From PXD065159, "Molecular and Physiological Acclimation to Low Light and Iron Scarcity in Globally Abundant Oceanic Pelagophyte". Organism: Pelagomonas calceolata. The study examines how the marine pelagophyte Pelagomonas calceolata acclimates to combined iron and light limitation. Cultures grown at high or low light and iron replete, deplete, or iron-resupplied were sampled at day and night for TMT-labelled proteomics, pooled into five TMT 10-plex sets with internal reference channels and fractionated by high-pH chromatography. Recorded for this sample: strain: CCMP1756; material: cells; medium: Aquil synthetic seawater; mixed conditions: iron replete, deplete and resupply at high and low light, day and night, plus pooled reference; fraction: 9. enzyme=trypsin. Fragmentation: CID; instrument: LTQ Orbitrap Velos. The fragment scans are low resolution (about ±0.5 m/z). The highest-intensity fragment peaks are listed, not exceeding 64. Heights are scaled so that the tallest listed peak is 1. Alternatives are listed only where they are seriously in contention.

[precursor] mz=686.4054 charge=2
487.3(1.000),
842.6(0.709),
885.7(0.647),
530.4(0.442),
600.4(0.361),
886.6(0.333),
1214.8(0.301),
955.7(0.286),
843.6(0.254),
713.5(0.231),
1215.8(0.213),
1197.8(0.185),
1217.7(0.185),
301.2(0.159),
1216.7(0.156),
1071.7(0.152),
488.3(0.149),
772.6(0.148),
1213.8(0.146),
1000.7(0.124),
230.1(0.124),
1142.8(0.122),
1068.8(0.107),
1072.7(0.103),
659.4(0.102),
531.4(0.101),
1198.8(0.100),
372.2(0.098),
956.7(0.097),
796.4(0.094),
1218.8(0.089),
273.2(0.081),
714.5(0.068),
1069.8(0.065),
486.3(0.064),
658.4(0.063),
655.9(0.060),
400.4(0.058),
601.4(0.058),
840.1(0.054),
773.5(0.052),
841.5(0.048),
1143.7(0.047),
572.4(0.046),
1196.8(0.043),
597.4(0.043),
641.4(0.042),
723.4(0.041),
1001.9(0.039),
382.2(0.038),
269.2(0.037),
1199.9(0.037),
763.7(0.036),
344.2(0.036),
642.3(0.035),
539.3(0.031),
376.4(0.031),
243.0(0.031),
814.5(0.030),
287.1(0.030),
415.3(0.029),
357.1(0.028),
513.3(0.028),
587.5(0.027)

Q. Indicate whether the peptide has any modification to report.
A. Yes, it bears a TMT 6/10/11-plex tag on the N-terminus.

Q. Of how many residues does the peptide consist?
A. 10 residues long.

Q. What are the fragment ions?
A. a1 = 273.2 | b1 = 301.2 | b2 = 372.2 | b3 = 487.3 | b3 iso1 = 488.3 | y4-17 = 513.3 | y4 = 530.4 | y4 iso1 = 531.4 | a4 = 572.4 | b4 = 600.4 | b4 iso1 = 601.4 | y5-18 = 641.4 | y5 = 659.4 | b5 = 713.5 | b5 iso1 = 714.5 | y6 = 772.6 | y6 iso1 = 773.5 | a6 = 814.5 | b6 = 842.6 | b6 iso1 = 843.6 | y7 = 885.7 | y7 iso1 = 886.6 | b7 = 955.7 | b7 iso1 = 956.7 | y8 = 1000.7 | y8 iso1 = 1001.9 | b8 = 1068.8 | b8 iso1 = 1069.8 | y9 = 1071.7 | y9 iso1 = 1072.7 | b9 = 1197.8 | b9 iso1 = 1198.8

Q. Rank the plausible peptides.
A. [+229.1629]-AADILEILER
Estimated probability: 0.99

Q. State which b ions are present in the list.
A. b1, b2, b3, b4, b5, b6, b7, b8 and b9.